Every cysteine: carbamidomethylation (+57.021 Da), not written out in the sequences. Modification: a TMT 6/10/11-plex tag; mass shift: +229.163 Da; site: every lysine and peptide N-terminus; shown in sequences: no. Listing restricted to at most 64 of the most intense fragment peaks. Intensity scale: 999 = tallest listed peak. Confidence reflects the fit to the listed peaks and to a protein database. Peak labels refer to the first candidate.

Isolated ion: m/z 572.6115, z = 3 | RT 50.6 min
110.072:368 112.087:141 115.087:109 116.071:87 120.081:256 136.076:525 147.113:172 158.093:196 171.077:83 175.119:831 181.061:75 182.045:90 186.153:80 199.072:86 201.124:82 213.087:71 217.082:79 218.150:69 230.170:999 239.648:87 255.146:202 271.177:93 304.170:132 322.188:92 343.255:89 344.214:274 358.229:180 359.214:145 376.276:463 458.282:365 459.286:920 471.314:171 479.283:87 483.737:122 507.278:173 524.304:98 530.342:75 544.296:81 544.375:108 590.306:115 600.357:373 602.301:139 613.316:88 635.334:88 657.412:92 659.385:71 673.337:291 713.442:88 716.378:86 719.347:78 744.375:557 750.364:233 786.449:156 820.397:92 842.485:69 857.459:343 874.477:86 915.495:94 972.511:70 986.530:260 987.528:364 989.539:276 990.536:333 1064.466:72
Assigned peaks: 230.17 tag ion, 175.12 y1+, 136.08 imm(Y), 344.21 b1+, 120.08 imm(F), 750.36 b4+, 158.09 y1-NH3+, 507.28 b2+, 112.09 imm(R-NH3), 304.17 y4++, 483.74 y7++, 590.31 y4-NH3+, 820.40 y6-NH3+, 322.19 y2+, 635.33 b3+, 239.65 y3++, 479.28 a2+, 719.35 y5-NH3+, 1064.47 y8-NH3+
Proposed sequence: NYQDETEERFR
Assignment confidence: 0.99
Mass error: +0.8 ppm; Intensity explained: 36%; Backbone bonds with an ion: 8 of 10; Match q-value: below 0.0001; Measured neutral mass: 1714.813 Da; Residues the ladder does not order: E5-E7

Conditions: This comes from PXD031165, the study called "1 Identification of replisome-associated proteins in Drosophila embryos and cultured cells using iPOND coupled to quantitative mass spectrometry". organism=Drosophila melanogaster. Cleavage enzyme: trypsin. Fragmentation was done with HCD.